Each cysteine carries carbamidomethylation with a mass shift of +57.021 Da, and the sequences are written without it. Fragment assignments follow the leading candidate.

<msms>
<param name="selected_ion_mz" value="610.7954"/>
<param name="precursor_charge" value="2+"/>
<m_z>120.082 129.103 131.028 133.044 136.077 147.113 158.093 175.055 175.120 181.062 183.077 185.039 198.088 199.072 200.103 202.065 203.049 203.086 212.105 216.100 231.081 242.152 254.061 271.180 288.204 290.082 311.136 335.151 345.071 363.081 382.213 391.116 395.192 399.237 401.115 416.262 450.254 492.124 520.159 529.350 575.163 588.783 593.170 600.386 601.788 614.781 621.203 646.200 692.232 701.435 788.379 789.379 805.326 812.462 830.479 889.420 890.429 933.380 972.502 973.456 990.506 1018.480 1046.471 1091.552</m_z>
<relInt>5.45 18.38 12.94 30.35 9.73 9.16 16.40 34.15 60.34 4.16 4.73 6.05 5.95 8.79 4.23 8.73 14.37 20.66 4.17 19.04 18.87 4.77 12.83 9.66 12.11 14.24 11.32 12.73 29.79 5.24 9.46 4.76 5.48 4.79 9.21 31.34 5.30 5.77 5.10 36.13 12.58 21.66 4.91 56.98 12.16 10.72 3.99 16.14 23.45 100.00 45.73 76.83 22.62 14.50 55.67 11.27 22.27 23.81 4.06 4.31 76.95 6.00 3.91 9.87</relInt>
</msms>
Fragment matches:
y1 +R 175.120
y2 +L 288.204
y3 +Q 416.262
y4 +I 529.350
y5 +A 600.386
y6 +T 701.435
y7 +E 830.479
y8 +C 990.506
b2 +M(+15.99)T(-18.01) 231.081
b3 +C 391.116
b4 +E 520.159
b5 +T 621.203
b7 +AI 805.326
b8 +Q 933.380
b9 +L 1046.471
y1-NH3 158.093
y2-NH3 271.180
y3-NH3 399.237
y7-H2O 812.462
y8-H2O 972.502
a2 203.086
a9 1018.480
parent-H2O^2 601.788
int(IQ) 242.152
int(CE) 290.082
immonium C(cam) 133.044
Call: M(+15.99)T(-18.01)CETAIQLR, 90%
Modifications: oxidation on M1 and dehydration on T2
Chemical formula: C49H85N15O17S2
Precursor error: +6.0 ppm
Explained intensity: 55%
Bond coverage: 8 of 9
Neutral mass: 1219.576 Da
Residues the ladder does not order: M1-T2

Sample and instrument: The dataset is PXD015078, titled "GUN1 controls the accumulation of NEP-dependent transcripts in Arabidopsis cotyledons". The sample analysed here came from Arabidopsis thaliana. Recorded for this sample: strain: Col-0; genotype: wild type; material: seedlings (cotyledons); treatment: lincomycin; time: 6 days after sowing; extract: soluble protein fraction. Cleaved with trypsin. The data come from Q Exactive.